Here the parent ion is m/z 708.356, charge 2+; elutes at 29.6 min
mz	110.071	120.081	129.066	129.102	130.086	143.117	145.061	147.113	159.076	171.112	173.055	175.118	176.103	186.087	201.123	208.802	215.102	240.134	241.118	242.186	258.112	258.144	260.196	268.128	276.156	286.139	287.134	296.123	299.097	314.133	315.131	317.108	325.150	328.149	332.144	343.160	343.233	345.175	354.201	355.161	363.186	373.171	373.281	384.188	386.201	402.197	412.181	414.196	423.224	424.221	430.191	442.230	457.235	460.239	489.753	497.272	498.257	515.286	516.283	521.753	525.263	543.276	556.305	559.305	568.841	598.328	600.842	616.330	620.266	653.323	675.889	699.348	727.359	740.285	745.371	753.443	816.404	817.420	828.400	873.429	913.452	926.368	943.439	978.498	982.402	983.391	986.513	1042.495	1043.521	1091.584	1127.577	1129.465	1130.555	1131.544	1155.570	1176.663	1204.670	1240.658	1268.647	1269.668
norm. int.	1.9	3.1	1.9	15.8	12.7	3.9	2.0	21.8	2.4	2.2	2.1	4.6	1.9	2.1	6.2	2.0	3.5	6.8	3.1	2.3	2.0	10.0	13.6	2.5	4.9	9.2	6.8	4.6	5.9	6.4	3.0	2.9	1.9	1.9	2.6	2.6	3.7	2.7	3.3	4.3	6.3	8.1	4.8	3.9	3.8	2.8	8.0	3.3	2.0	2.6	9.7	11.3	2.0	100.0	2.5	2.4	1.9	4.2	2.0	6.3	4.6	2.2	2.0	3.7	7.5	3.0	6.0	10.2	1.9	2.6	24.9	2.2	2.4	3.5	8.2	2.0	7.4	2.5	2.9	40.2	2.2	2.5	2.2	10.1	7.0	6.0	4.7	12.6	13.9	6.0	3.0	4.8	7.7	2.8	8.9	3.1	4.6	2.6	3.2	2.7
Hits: {"GDLSGIGAEGVPSEK": "high, 99%"}
Molecular formula: C59H98N16O24; Matched intensity: 55%; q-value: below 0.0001; Precursor neutral mass: 1414.697 Da
Peak labels:
129.066	internal GA
129.102	y1-18
130.086	y1-17
143.117	internal GI-28
145.061	a2
147.113	y1
171.112	internal GI
173.055	b2
201.123	internal LS
258.144	a3
268.128	b3-18
276.156	y2
286.139	b3
296.123	internal PSE-18
314.133	internal PSE
315.131	internal GAEG
345.175	y3-18
355.161	b4-18
363.186	y3
373.171	b4
402.197	a5
412.181	b5-18
430.191	b5
442.230	y4-18
460.239	y4
525.263	b6-18
543.276	b6
559.305	y5
616.330	y6
653.323	b8-18
699.348	precursor-18^2
727.359	y7-18
745.371	y7
816.404	y8
873.429	y9
986.513	y10

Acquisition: Digestion: trypsin. Measured on Q Exactive (HCD).